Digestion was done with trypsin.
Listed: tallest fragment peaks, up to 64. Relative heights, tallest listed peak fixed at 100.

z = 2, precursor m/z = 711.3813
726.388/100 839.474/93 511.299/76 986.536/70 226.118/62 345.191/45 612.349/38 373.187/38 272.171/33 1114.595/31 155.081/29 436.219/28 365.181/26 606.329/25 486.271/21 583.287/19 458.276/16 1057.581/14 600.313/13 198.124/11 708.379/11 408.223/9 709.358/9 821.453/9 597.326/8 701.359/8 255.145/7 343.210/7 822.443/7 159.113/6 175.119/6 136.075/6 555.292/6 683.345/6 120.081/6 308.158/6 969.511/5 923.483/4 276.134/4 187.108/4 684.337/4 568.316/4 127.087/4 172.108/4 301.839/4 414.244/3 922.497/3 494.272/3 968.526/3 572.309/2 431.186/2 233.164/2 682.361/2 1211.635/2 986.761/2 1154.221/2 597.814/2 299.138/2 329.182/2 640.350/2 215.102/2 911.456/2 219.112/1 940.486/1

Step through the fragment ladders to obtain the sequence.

Precursor: m/z 711.3813; charge: 2+; neutral mass: 1420.748 Da.

y series (read from the C-terminus; start 19.018, water plus a proton):
y1 175.119: +156.101 = R
y2 272.171: +97.052 = P
y3 343.210: +71.039 = A
y4 414.244: +71.034 = A
y5 511.299: +97.055 = P
y6 612.349: +101.050 = T
y7 726.388: +114.039 = N
y8 839.474: +113.086 = L/I
y9 986.536: +147.062 = F
y10 1057.581: +71.045 = A
y11 1114.595: +57.014 = G
y12 1211.635: +97.040 = P
From the final y ion to the whole peptide (MH+): 210.12 = a gap that fits L/I + P (order open)

Starting from a proton (1.007), the b series reads from the N-terminus:
b? 308.158: +307.151 = a gap that this step does not resolve
b? 365.181: +57.023 = G
b? 436.219: +71.038 = A
b? 583.287: +147.068 = F
b? 911.456: +328.169 = a gap that this step does not resolve

Result: <gap 210.12>PGAFLNTPAAPR, incomplete where a mass is shown. Any L could be I.

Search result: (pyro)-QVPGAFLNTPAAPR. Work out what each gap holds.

210.12 Da is (pyro)-QV, whose residues add up to 210.100.
Calculated mass 1420.746 Da; observed 1420.748 Da.

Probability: 99%
Annotated peaks: 175.12 y1 | 272.17 y2 | 343.21 y3 | 414.24 y4 | 511.30 y5 | 612.35 y6 | 726.39 y7 | 839.47 y8 | 986.54 y9 | 1057.58 y10 | 1114.60 y11 | 1211.64 y12 | 606.33 y12++ | 308.16 b3 | 365.18 b4 | 436.22 b5 | 583.29 b6 | 911.46 b9 | 255.15 y2-NH3 | 494.27 y5-NH3 | 708.38 y7-H2O | 709.36 y7-NH3 | 821.45 y8-H2O | 822.44 y8-NH3 | 968.53 y9-H2O | 969.51 y9-NH3 | 597.33 y12-H2O++ | 597.81 y12-NH3++ | 408.22 a5 | 555.29 a6 | 127.09 internal-PG-CO | 155.08 internal-PG | 219.11 internal-AF | 226.12 internal-PGA | 276.13 internal-GAF | 329.18 internal-LNT | 373.19 internal-PGAF | 486.27 internal-PGAFL | 600.31 internal-PGAFLN | 120.08 immonium F